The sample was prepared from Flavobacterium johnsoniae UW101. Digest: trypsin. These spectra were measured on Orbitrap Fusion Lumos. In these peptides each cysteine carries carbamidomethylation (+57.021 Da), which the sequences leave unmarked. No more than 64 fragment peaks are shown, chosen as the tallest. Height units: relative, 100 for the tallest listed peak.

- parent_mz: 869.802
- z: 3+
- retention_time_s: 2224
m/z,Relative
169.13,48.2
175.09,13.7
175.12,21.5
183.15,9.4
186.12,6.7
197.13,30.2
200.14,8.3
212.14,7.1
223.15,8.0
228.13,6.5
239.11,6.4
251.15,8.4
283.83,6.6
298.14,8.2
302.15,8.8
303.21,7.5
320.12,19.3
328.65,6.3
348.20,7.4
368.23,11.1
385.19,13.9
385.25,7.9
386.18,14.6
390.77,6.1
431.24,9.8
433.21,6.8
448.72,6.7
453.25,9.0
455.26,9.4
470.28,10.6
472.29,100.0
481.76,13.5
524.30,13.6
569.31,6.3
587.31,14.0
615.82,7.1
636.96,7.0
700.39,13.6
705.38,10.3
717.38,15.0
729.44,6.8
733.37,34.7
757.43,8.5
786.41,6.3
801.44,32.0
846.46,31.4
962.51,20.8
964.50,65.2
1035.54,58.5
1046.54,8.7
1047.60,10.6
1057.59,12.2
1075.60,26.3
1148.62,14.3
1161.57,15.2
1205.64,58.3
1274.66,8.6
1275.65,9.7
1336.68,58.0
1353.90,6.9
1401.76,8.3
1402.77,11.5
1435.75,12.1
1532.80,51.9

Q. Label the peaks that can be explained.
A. [(175.12, "y1 +R"), (385.25, "y3 +PI"), (472.29, "y4 +S"), (587.31, "y5 +D"), (700.39, "y6 +I"), (801.44, "y7 +T"), (964.50, "y8 +Y"), (1035.54, "y9 +A"), (1148.62, "y10 +L"), (1205.64, "y11 +G"), (1336.68, "y12 +M"), (1435.75, "y13 +V"), (1532.80, "y14 +P"), (962.51, "b8"), (481.76, "b8++"), (1075.60, "b9 +I"), (1402.77, "b12 +PVM"), (368.23, "y3-NH3"), (455.26, "y4-NH3"), (228.13, "y4-NH3++"), (569.31, "y5-H2O"), (212.14, "b2-H2O"), (1057.59, "b9-H2O"), (1047.60, "a9"), (169.13, "int. PV-CO"), (197.13, "int. PV"), (223.15, "int. LH-CO"), (239.11, "int. HT"), (251.15, "int. LH"), (302.15, "int. MGL"), (348.20, "int. PLH"), (385.19, "int. PVMG"), (386.18, "int. HTF"), (733.37, "int. PLHTFH")]

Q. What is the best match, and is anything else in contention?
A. {"KTPLHTFHIPVMGLAYTIDSPIR": 0.99}

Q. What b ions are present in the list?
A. b8, b9 and b12.

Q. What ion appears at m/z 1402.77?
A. Assignment for m/z 1402.77: b12, i.e. the first 12 residues (KTPLHTFHIPVM), charge 1+.

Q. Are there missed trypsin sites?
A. Yes; the enzyme missed 1, after K1.